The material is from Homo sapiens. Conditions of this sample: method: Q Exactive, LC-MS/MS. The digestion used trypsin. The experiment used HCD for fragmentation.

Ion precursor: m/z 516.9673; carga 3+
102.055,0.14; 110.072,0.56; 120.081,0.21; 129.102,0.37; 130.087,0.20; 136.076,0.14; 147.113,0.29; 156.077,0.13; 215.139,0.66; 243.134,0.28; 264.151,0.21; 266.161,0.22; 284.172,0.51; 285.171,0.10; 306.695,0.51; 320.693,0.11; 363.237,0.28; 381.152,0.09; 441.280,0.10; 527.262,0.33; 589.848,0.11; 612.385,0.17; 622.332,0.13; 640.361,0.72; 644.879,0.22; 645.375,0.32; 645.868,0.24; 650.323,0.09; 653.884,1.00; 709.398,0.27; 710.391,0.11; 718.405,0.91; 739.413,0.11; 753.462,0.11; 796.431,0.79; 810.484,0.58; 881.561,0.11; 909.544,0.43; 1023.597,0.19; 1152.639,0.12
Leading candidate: LEQRIIGVINEHK
Certainty: high
Modified residues: none
Chemical formula: C68H117N21O20
Backbone bonds with an ion: 11 of 12
Species: Homo sapiens
Stretches of unproven order: N10-E11
Identified fragments: 147.113 y1 | 284.172 y2 | 527.262 y4 | 739.413 y6 | 796.431 y7 | 589.848 y10(2+) | 653.884 y11(2+) | 718.405 y12(2+) | 243.134 b2 | 264.151 b4(2+) | 320.693 b5(2+) | 753.462 b6 | 810.484 b7 | 909.544 b8 | 129.102 y1-H2O | 130.087 y1-NH3 | 266.161 y2-H2O | 622.332 y5-H2O | 644.879 y11-H2O(2+) | 645.375 y11-NH3(2+) | 709.398 y12-H2O(2+) | 215.139 a2 | 881.561 a8 | 381.152 int. NEH | 102.055 immonium E | 110.072 immonium H